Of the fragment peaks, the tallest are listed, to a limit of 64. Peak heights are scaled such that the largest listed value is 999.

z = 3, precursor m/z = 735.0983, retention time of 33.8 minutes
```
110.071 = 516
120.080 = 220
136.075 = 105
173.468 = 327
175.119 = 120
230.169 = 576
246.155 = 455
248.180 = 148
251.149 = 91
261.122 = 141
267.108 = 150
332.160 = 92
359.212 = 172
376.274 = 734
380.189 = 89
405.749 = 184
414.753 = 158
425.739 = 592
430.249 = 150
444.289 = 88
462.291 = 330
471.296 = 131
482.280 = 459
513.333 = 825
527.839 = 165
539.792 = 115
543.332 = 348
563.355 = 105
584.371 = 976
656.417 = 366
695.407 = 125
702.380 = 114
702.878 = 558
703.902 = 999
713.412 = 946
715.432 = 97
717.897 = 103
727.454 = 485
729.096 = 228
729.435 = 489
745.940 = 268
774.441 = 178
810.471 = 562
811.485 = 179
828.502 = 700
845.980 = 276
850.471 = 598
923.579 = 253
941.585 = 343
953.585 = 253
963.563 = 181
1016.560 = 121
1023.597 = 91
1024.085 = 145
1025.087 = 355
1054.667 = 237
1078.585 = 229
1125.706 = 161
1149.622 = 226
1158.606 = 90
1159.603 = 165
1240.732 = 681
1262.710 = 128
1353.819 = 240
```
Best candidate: (tmt)-EAILATLLADLHEAHK(tmt)
Posterior probability: 0.99
PTMs: a TMT 6/10/11-plex tag on the N-terminus and a TMT 6/10/11-plex tag on K16
Formula: C94[13C]8H169N23[15N]2O28
Calculated monoisotopic mass: 2202.2778 Da
Precursor error: -2.1 ppm
Matched intensity: 67%
Bond coverage: 15 of 15
Species: Chaetomium thermophilum
Precursor neutral mass: 2202.273 Da
Order not fixed by the main ion series: none
Ion assignments: immonium H (110.071); whole tag (230.169); internal LH (251.149); internal HE (267.108); b1 (359.212); y1 (376.274); internal LHE (380.189); y5²⁺ (425.739); b2 (430.249); y6²⁺ (482.280); y2 (513.333); y7²⁺ (539.792); b3 (543.332); y3 (584.371); b4 (656.417); y4-H2O (695.407); y4 (713.412); b5 (727.454); parent-H2O³⁺ (729.096); parent-H2O³⁺+i (729.435); b12²⁺ (745.940); y12²⁺ (774.441); b6 (828.502); b14²⁺ (845.980); y5 (850.471); b7-H2O (923.579); b7 (941.585); y6 (963.563); b8 (1054.667); y7 (1078.585); b9 (1125.706); y8 (1149.622); b10 (1240.732); y9 (1262.710); b11 (1353.819)

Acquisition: Biological source: Thermochaetoides thermophila. The proteins underwent trypsin digestion. Peptides were fragmented with HCD and the spectra were recorded on Q Exactive Plus.